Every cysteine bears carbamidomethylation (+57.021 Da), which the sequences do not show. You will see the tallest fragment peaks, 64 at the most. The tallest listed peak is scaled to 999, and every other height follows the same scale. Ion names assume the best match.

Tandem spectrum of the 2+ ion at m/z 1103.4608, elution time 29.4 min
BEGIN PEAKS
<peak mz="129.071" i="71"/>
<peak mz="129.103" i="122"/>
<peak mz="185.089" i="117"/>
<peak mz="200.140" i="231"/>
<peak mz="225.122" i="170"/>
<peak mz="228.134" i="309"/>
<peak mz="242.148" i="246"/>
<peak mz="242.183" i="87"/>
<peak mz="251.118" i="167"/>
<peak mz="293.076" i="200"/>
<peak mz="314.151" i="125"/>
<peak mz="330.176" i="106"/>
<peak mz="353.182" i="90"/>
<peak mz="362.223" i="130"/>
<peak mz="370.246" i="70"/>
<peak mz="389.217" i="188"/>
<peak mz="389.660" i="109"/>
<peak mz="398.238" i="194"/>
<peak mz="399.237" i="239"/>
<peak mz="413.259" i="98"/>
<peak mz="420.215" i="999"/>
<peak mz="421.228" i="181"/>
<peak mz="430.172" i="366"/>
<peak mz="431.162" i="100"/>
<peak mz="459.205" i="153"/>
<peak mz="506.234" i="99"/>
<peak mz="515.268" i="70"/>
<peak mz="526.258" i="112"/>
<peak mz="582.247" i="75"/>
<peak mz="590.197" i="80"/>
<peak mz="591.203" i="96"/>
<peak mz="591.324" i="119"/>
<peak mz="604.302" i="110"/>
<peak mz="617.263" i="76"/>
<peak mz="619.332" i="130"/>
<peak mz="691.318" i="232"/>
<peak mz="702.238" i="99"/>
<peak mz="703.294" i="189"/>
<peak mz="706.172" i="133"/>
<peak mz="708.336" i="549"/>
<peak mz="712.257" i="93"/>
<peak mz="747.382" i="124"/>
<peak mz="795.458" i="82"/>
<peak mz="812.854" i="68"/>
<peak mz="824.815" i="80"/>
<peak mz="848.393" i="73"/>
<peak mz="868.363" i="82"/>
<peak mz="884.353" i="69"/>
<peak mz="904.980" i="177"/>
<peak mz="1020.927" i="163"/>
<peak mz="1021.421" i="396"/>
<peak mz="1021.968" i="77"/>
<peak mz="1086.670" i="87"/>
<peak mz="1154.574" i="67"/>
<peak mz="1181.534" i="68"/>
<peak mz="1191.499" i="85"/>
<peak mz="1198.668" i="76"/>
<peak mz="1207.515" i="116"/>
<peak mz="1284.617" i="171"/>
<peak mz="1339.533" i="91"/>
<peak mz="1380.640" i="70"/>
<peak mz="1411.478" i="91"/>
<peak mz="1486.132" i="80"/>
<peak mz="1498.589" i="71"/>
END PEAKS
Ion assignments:
* 708.34 = y6
* 868.36 = y7 +C
* 242.15 = b2 +LQ
* 389.22 = b3 +F
* 747.38 = b6 +MVQ
* 1207.52 = b10
* 1498.59 = b12 +MC
* 225.12 = b2-NH3
First choice: LQFMVQGCENMCPSMNLF
Estimated confidence: 90%
Modifications: only the fixed ones | Molecular formula: C93H144N24O28S5 | Theoretical neutral mass: 2204.9185 Da | Protein match: Acrosomal vesicle protein 1 (ACRV1, A0A3Q2I040) | Neutral mass: 2204.907 Da | Cleavage: one end was not made by the enzyme

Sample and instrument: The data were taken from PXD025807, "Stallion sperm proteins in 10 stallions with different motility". The biological material was derived from Equus caballus. The sample: material: spermatozoa; method: reversed-phase UHPLC, positive ESI, Q-TOF, auto MS/MS, label-free. Proteolysis: trypsin. Precursor fragmentation: CID.